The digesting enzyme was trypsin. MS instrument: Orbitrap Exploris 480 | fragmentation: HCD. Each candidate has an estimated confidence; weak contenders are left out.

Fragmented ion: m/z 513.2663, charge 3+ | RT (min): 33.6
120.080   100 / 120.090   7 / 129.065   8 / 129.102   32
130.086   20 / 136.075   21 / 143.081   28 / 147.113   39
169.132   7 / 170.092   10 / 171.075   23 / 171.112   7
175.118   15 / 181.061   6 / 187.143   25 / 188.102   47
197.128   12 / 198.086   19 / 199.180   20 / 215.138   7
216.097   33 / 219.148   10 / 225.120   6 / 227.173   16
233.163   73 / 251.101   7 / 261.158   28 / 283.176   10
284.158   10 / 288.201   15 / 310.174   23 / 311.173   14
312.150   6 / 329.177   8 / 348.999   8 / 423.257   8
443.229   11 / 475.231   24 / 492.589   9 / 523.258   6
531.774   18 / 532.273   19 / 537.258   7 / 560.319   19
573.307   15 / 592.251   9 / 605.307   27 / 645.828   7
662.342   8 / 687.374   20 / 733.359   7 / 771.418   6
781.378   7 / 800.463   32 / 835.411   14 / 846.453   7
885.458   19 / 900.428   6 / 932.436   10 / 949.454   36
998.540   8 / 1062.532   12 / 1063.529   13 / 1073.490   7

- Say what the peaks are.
  147.113: y1, 310.174: y2, 423.257: y3, 560.319: y4, 835.411: y6, 949.454: y7, 475.231: y7 2+, 1062.532: y8, 531.774: y8 2+, 605.307: y9 2+, 216.097: b2, 329.177: b3, 129.102: y1-H2O, 130.086: y1-NH3, 771.418: y6-CH4SO, 885.458: y7-CH4SO, 932.436: y7-NH3, 443.229: y7-CH4SO 2+, 998.540: y8-CH4SO, 523.258: y8-NH3 2+, 573.307: y9-CH4SO 2+, 198.086: b2-H2O, 311.173: b3-H2O, 312.150: b3-NH3, 188.102: a2, 187.143: int(TI-CO), 197.128: int(TI-H2O), 215.138: int(TI), 233.163: int(IF-CO), 261.158: int(IF), 120.080: Imm-F, 136.075: Imm-Y, 532.273: y8 2+ M+1, 1063.529: y8 M+1

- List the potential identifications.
  NTIFINM[Oxidation]QHLYK
Reliability: almost certain, 99%
Other contenders: n/a